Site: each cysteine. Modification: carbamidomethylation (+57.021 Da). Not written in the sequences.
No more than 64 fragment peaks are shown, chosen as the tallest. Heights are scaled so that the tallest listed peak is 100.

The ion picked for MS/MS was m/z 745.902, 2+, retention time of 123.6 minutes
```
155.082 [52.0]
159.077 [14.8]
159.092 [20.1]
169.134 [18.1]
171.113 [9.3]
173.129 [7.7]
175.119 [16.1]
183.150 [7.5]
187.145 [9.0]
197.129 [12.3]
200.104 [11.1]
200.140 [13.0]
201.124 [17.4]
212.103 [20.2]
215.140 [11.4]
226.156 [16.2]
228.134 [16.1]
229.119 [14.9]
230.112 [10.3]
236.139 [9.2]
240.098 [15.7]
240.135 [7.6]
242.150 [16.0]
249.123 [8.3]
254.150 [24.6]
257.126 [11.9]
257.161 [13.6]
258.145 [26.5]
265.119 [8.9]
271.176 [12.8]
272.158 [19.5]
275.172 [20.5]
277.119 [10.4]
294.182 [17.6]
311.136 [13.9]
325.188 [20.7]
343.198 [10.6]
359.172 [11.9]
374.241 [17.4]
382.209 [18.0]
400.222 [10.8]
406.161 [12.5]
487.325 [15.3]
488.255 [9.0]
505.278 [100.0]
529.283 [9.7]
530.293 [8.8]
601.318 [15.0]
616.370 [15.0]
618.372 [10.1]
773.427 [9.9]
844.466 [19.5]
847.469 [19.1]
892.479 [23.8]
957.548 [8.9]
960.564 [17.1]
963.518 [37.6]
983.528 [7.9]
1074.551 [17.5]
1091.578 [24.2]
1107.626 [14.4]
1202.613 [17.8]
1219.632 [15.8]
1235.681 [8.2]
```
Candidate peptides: {"TGIQQAFEELVQK": 0.99}
PTMs: none | Molecular formula: C66H107N17O22 | Calculated mass: 1489.7777 Da | Cleavages seen: 9 of 12 | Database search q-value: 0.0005 | Neutral mass: 1489.789 Da
Fragment matches:
159.077  b2
254.150  b3-H2O
257.161  y2-H2O
258.145  y2-NH3
272.158  b3
275.172  y2
374.241  y3
382.209  b4-H2O
400.222  b4
406.161  int(FEE)
487.325  y4
601.318  y10-H2O++
616.370  y5
892.479  y7
963.518  y8
1074.551  y9-NH3
1091.578  y9
1202.613  y10-NH3
1219.632  y10
Likely co-fragmented peptide: GPVQFITQIPNFK (2+), giving b2 155.082, y2 294.182, y4 505.278, y7 847.469, y9 1107.626, y10 1235.681

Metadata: Digested with trypsin. The instrument was Q Exactive.